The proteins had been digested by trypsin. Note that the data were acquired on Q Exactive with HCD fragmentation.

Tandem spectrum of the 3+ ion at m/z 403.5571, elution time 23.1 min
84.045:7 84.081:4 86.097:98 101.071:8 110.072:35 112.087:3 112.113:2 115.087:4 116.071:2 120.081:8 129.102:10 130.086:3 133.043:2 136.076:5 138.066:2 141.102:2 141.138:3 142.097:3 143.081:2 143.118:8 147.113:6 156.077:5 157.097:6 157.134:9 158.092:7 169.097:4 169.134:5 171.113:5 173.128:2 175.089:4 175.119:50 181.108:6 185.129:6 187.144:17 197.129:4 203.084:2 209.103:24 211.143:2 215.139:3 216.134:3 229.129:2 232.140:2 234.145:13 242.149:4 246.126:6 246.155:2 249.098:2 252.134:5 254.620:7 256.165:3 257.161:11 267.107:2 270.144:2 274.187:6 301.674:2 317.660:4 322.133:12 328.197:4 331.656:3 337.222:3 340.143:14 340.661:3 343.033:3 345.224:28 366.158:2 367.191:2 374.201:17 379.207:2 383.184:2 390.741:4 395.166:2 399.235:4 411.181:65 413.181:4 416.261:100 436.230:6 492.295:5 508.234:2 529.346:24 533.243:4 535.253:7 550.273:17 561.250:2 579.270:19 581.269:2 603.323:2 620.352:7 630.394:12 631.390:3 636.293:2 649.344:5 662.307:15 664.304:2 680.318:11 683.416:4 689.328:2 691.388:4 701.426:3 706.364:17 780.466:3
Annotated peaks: 175.119: y1 +R | 274.187: y2 +V | 345.224: y3 +A | 416.261: y4 +A | 529.346: y5 +I | 630.394: y6 +T | 701.426: y7 +A | 209.103: b2 +HA | 340.143: b3 +M | 411.181: b4 +A | 508.234: b5 +P | 254.620: b5^2 | 579.270: b6 +A | 680.318: b7 +T | 340.661: b7^2 | 158.092: y1-NH3 | 257.161: y2-NH3 | 328.197: y3-NH3 | 399.235: y4-NH3 | 683.416: y7-H2O | 780.466: y8-H2O | 390.741: y8-H2O^2 | 322.133: b3-H2O | 662.307: b7-H2O | 331.656: b7-H2O^2 | 181.108: a2 | 383.184: a4 | 115.087: internal-AA-CO | 141.102: internal-AP-CO | 143.081: internal-AA | 143.118: internal-AV-CO | 157.134: internal-IA-CO | 169.097: internal-AP | 171.113: internal-AV | 175.089: internal-AM-CO | 185.129: internal-IA | 187.144: internal-TI-CO | 197.129: internal-TI-H2O | 203.084: internal-AM | 215.139: internal-TI | 242.149: internal-AAV | 252.134: internal-PAT-H2O | 256.165: internal-IAA | 270.144: internal-PAT | 86.097: L/I immonium | 110.072: H immonium | 112.087: R-NH3 immonium
Assignment: HAMAPATIAAVR - 99%
PTMs: none; Molecular formula: C52H89N17O14S; Calculated mass: 1207.6496 Da; Precursor mass error: -0.1 ppm; Intensity explained: 73%; Bond coverage: 10 of 11; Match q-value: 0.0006; Precursor neutral mass: 1207.649 Da